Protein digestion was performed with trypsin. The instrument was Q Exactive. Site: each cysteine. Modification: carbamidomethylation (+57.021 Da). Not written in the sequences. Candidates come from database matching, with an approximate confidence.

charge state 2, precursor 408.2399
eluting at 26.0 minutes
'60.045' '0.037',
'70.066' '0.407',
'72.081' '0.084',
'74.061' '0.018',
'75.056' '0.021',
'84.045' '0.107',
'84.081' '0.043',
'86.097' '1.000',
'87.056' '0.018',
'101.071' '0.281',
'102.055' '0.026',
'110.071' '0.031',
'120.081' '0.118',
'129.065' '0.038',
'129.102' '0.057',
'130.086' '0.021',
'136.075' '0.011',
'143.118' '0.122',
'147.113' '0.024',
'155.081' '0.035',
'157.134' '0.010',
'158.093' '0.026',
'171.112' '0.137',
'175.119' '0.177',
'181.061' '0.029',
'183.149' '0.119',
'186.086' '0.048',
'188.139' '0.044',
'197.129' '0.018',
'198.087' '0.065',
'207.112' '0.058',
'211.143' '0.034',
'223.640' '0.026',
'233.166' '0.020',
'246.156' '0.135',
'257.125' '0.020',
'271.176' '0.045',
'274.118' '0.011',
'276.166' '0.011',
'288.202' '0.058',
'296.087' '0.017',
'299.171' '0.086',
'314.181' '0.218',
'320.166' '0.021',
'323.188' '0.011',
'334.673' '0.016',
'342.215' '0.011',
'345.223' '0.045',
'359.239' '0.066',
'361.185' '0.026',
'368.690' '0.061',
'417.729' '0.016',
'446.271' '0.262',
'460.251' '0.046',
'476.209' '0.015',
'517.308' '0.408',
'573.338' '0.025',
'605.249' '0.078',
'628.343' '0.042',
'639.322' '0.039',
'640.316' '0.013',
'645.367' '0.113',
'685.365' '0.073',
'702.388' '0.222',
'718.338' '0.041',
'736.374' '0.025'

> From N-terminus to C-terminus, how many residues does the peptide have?
The peptide has 8 residues.

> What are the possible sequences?
LGQASALR
Confidence: confident
Also possible: -

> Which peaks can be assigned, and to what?
175.119 is y1, 288.202 is y2, 359.239 is y3, 446.271 is y4, 223.640 is y4++, 517.308 is y5, 645.367 is y6, 323.188 is y6++, 702.388 is y7, 171.112 is b2, 299.171 is b3, 158.093 is y1-NH3, 342.215 is y3-NH3, 628.343 is y6-NH3, 314.181 is y6-H2O++, 685.365 is y7-NH3, 143.118 is a2, 271.176 is a3, 186.086 is internal GQ, 257.125 is internal GQA, 60.045 is imm(S), 84.045 is imm(Q-NH3), 86.097 is imm(L/I), 101.071 is imm(Q)

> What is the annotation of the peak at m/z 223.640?
At m/z 223.640: y4++, corresponding to the last 4 residues (SALR), charge 2+.

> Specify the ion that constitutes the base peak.
m/z 86.097: imm(L/I), the immonium ion of leucine or isoleucine.

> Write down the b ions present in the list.
b2 and b3.